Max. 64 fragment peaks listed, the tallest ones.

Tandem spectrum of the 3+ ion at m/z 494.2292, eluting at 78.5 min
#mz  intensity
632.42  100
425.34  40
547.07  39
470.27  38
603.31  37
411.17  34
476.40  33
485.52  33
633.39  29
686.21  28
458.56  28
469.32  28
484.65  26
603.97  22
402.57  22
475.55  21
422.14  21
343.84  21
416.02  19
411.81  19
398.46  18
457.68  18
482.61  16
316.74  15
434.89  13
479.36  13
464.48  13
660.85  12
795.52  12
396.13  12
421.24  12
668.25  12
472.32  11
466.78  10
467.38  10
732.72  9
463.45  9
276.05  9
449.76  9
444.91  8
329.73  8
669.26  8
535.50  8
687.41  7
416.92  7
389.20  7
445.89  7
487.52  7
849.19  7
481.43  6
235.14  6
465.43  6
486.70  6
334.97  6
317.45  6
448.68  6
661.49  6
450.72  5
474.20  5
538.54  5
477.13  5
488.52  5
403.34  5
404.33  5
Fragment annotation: y3 = 422.14 | y4 = 535.50 | y5 = 632.42 | y5(2+) = 316.74 | y6 = 795.52 | y6(2+) = 398.46 | y7(2+) = 466.78 | y8(2+) = 547.07 | y9(2+) = 603.31 | y10(2+) = 660.85 | b2 = 276.05 | b3 = 389.20 | b5 = 686.21 | b5(2+) = 343.84 | b6 = 849.19 | b6(2+) = 425.34 | b10(2+) or b5-H2O = 668.25 | y5+i = 633.39 | b5+i = 687.41
Candidate peptides: {"C[Carbamidomethyl]DIC[Carbamidomethyl]HYPIQFK": "99%"}
Modifications: carbamidomethylation on C1 and carbamidomethylation on C4
Molecular formula: C66H97N17O18S2
Mass error: +1.3 ppm
Bond coverage: 8 of 10
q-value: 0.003
From protein: ERAD-associated E3 ubiquitin-protein ligase DOA10 (SSM4, P40318)
Position in protein: 90-100
Order not shown by the fragments: Q9-K11

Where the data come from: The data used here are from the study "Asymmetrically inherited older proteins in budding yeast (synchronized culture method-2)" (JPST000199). Sample organism: Saccharomyces cerevisiae. Conditions of this sample: run type: fraction series; material: daughter cells; time: one synchronized cell cycle from virgin G1 cells; fraction: 14. Protease used: trypsin. MS used: LTQ Orbitrap. Fragment m/z values are accurate only to about 0.5.